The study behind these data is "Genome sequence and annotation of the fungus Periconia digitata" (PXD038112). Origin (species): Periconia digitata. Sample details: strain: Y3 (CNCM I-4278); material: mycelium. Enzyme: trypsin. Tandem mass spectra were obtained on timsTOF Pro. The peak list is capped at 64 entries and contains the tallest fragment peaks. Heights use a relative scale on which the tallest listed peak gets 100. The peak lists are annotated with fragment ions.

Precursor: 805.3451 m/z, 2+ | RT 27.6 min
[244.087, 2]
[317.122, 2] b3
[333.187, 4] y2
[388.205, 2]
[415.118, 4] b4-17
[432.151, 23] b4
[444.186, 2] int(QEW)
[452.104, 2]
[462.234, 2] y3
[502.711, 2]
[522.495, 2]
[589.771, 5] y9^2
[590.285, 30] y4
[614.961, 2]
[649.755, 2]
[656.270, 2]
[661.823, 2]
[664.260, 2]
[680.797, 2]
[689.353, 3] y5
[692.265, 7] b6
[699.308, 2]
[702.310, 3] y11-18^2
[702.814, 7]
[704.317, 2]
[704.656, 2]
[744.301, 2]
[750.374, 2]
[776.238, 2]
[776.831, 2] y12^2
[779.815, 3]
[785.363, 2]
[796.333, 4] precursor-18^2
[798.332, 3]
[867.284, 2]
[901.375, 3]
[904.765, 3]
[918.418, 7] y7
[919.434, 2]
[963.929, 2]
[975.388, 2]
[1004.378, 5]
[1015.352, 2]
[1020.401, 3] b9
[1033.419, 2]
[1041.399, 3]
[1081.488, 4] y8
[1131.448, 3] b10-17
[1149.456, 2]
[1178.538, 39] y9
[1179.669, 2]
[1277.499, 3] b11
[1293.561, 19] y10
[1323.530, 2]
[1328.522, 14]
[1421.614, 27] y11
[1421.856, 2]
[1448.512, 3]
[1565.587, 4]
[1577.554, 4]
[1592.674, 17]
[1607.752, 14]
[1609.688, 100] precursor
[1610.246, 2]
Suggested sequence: GMQDPYNDVQEWK (almost certain, 99%)
Mods: none; Elemental formula: C70H100N18O24S; Protein match: Pyruvate decarboxylase (PDIGIT_LOCUS11556, A0A9W4UQC2); Protein positions: 490-502; Species: Periconia digitata; Observed mass: 1608.676 Da